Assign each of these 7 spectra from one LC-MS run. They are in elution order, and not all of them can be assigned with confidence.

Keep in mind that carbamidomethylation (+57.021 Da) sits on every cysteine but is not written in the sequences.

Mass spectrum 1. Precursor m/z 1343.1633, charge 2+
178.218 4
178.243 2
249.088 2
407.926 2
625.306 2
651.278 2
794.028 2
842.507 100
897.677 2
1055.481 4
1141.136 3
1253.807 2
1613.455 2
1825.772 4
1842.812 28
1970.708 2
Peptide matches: unassigned

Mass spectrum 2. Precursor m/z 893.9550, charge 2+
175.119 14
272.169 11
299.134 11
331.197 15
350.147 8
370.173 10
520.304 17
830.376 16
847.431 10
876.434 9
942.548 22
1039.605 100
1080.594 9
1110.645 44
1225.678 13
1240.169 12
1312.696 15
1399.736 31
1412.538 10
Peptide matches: {"SAASASSDAPPFQLGKPR": 0.90}
Peak labels: 1039.605 is y9, 1110.645 is y10, 1399.736 is y13, 942.548 is y8, 520.304 is y9++, 1312.696 is y12, 175.119 is y1, 1225.678 is y11, 299.134 is b4-H2O, 272.169 is y2, 370.173 is b5-H2O

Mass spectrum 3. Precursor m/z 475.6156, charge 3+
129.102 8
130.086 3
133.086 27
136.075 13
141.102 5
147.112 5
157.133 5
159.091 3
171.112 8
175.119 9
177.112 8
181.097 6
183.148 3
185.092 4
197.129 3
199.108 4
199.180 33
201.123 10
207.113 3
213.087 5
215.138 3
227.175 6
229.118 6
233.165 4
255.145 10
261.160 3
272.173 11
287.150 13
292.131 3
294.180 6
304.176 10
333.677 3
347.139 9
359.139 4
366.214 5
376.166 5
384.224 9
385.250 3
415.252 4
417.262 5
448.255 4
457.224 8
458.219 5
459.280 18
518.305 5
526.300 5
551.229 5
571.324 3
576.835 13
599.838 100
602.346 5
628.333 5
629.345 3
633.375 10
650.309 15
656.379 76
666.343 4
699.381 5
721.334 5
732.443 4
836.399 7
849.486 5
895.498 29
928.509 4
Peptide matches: {"ILFRPVAS[Formyl]QLPR": 0.85}
Peak labels: 599.838 is y10++, 656.379 is y11++, 199.180 is a2, 895.498 is y8, 272.173 is y2, 255.145 is y2-NH3, 304.176 is internal FR, 175.119 is y1, 171.112 is internal VA, 227.175 is b2, 526.300 is y9++, 699.381 is y6, 628.333 is y5, 417.262 is internal LFR, 448.255 is y8++, 233.165 is internal LF-CO, 261.160 is internal LF, 385.250 is y3, 197.129 is internal PV

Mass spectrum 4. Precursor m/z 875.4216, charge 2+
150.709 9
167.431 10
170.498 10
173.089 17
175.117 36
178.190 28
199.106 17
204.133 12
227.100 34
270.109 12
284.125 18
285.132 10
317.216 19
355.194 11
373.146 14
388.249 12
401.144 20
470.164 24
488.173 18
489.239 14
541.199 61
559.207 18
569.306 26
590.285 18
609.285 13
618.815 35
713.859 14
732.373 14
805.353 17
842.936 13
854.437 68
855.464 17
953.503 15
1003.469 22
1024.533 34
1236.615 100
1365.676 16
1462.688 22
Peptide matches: {"GTEPEPDAVGLDSGHIR": 0.90}
Peak labels: 1236.615 is y12, 854.437 is y8, 175.117 is y1, 618.815 is y12++, 1024.533 is y10, 569.306 is y5, 1462.688 is y14, 1365.676 is y13, 953.503 is y9, 270.109 is b3-H2O

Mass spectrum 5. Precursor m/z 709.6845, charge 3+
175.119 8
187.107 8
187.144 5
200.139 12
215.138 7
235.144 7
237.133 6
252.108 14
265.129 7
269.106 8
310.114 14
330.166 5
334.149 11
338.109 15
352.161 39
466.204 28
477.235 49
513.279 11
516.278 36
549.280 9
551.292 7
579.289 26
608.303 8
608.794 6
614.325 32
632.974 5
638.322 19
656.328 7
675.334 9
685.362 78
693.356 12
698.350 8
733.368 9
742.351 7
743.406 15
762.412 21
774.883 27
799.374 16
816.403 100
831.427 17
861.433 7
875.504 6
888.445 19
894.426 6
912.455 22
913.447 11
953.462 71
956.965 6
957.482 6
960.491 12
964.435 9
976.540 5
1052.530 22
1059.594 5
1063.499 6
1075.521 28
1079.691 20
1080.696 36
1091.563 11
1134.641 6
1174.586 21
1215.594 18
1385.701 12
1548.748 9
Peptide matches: {"DVHNIYGLYVHMATAD[Dehydrated]GLR": 0.80}
Peak labels: 816.403 is y8, 685.362 is y7, 953.462 is y9, 477.235 is y9++, 352.161 is b3, 614.325 is y6, 466.204 is b4, 1075.521 is b9, 774.883 is y14++, 579.289 is b5, 1052.530 is y10, 912.455 is b8, 1174.586 is b10, 888.445 is y16++, 638.322 is y17+++, 1215.594 is y11, 831.427 is y15++, 799.374 is b7, 252.108 is internal HN, 693.356 is y13++, 1385.701 is y13, 513.279 is y5, 334.149 is b3-H2O, 269.106 is internal HM, 187.107 is a2, 175.119 is y1, 608.303 is y11++, 742.351 is b6, 656.328 is b11++, 551.292 is a5, 237.133 is internal VH

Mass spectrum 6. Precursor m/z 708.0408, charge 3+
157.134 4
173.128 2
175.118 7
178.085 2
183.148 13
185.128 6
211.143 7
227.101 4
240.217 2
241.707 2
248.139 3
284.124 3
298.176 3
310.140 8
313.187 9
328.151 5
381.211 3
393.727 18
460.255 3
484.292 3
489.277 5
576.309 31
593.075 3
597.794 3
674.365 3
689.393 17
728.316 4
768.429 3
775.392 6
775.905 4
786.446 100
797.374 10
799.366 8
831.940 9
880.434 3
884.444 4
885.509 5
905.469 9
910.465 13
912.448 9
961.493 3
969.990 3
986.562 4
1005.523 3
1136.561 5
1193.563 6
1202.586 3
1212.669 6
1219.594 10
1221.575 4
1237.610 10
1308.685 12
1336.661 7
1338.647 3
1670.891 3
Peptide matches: {"IAQFLSDIPETVPLSTVNR with a sodium ion in place of a proton (+21.982 Da) (unlocalised)": 0.90}
Peak labels: 786.446 is y7, 576.309 is y5, 393.727 is y7++, 689.393 is y6, 910.465 is b8, 183.148 is internal IP-CO, 1308.685 is a12, 1237.610 is b11, 797.374 is b7, 1219.594 is b11-H2O, 905.469 is y16++, 313.187 is b3, 831.940 is y15++, 310.140 is internal PET-H2O, 1336.661 is b12, 175.118 is y1, 211.143 is internal IP, 1212.669 is y11, 775.392 is y14++, 185.128 is b2, 489.277 is y4, 1136.561 is b10, 328.151 is internal PET, 885.509 is y8, 986.562 is y9, 227.101 is internal PE, 157.134 is a2, 298.176 is internal TVP, 460.255 is b4, 768.429 is y7-H2O

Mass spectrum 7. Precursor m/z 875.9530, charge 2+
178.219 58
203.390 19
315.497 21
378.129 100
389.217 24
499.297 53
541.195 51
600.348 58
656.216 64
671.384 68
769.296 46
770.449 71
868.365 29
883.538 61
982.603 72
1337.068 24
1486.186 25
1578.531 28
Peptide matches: {"[Formyl]-SDFYDIVLVATPLNR": 0.85, "S[Formyl]DFYDIVLVATPLNR": 0.05}
Peak labels for the first candidate: 378.129 is b3, 982.603 is y9, 770.449 is y7, 671.384 is y6, 656.216 is b5, 883.538 is y8, 600.348 is y5, 499.297 is y4, 541.195 is b4, 769.296 is b6, 868.365 is b7

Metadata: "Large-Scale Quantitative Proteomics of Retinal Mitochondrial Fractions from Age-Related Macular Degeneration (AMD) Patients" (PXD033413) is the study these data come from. Derived from Homo sapiens. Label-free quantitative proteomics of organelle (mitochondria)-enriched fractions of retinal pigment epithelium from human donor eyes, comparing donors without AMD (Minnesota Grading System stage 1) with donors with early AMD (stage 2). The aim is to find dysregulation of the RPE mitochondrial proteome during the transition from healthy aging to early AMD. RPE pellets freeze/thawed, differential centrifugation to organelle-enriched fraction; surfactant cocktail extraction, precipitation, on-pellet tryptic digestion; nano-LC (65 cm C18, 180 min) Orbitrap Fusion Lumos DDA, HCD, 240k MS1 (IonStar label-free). Experimental condition: material: retinal pigment epithelium, organelle-enriched fraction; clinical group: early AMD (Minnesota Grading System stage 2). Proteins were proteolysed with trypsin. Spectra were acquired on Orbitrap Fusion Lumos.